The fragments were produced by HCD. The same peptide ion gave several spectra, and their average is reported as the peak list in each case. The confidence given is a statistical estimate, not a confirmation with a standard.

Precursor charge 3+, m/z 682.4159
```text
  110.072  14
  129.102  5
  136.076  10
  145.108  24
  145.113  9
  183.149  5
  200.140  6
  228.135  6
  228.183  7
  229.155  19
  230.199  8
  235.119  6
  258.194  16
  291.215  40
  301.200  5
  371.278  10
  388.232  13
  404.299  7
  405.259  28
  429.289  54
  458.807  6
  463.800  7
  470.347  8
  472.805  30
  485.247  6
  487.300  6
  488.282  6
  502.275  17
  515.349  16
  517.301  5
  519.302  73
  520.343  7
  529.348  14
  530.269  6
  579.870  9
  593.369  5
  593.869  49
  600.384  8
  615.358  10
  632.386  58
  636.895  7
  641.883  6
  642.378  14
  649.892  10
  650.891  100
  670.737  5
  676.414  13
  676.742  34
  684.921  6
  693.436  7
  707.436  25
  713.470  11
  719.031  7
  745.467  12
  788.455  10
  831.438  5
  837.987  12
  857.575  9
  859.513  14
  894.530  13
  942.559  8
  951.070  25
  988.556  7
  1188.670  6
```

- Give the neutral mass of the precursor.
  Evaluating 3 × (m/z − 1.00728) gives 2044.226 Da.

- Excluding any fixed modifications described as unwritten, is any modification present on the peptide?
  Yes, namely an iTRAQ 4-plex tag on the N-terminus, an iTRAQ 4-plex tag on K4 and an iTRAQ 4-plex tag on K14.

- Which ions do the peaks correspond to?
  intact tag 145.108
int. NL-CO 200.140
int. NL 228.135
a1 230.199
b1 258.194
y1 291.215
b2 371.278
y2-NH3 388.232
y2 405.259
b5 2+ 429.289
b6-H2O 2+ 463.800
b3 470.347
b6 2+ 472.805
int. VK[+144.1021]D 487.300
y3-NH3 502.275
y3 519.302
b7-H2O 2+ 520.343
b7 2+ 529.348
b8 2+ 593.869
int. IVK[+144.1021]D 600.384
y4-NH3 615.358
y4 632.386
b9-H2O 2+ 641.883
b9-NH3 2+ 642.378
b9 2+ 650.891
prec-H2O 3+ 676.414
prec-NH3 3+ 676.742
b10 2+ 707.436
y5 745.467
y11 2+ 788.455
y12 2+ 837.987
b5 857.575
y6 859.513
y13 2+ 894.530
y7 988.556
y9 1188.670

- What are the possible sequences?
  {"[+144.1021]-LIVK[+144.1021]DSLENLLNNK[+144.1021]": 0.99}

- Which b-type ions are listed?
  b1, b2, b3, b5, b6, b7, b8, b9 and b10.

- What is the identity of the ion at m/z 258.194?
  The ion b1 gives the peak at m/z 258.194; it corresponds to the first residue (L), charge 1+.